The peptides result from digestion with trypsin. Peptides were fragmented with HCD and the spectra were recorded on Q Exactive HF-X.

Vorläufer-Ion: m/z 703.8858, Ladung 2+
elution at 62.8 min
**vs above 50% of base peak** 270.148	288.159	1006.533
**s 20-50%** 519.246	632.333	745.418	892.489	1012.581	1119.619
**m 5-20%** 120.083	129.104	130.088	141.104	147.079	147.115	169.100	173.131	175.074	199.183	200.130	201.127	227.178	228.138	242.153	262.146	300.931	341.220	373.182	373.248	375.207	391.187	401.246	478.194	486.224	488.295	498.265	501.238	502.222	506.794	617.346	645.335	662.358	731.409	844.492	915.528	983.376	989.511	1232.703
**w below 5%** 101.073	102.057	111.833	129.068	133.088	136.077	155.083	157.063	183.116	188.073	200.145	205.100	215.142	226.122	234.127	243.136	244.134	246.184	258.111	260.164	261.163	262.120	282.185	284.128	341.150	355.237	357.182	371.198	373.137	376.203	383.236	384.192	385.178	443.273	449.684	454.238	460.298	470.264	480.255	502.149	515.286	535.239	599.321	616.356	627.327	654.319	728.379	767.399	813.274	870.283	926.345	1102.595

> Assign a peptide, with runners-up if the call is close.
SSLLNFLLQEDK - 90%

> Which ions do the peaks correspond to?
ion	m/z
imm Q	101.073
imm E	102.057
imm F	120.083
y1-H2O	129.104
y1-NH3	130.088
a2	147.079
y1	147.115
b2-H2O	157.063
internal SL-CO	173.131
b2	175.074
internal SL-H2O	183.116
internal LL-CO	199.183
internal SL	201.127
internal LL	227.178
internal LN	228.138
internal NF-CO	234.127
internal LQ	242.153
y2-H2O	244.134
internal QE	258.111
a3	260.164
internal FL	261.163
internal NF	262.120
y2	262.146
b3-H2O	270.148
b3	288.159
internal LLN	341.220
internal LLQ	355.237
internal LQE	371.198
internal QED	373.137
a4	373.248
internal LNF	375.207
b4-H2O	383.236
y3	391.187
b4	401.246
internal LQED	486.224
internal LLNF	488.295
b5-NH3	498.265
y4-H2O	501.238
y4-NH3	502.222
b5	515.286
y4	519.246
y5	632.333
b6-NH3	645.335
b6	662.358
y6	745.418
y7	892.489
y8-NH3	989.511
y8	1006.533
y9-NH3	1102.595
y9	1119.619
y10	1232.703

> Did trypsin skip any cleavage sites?
Missed cleavages: none.

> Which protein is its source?
tRNA modification GTPase MnmE (mnmE, A0A5F0MXY8, Carnobacterium divergens), residues 241 to 252.

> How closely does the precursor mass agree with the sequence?
We calculate m/z 703.8799, so the error is +8.3 ppm.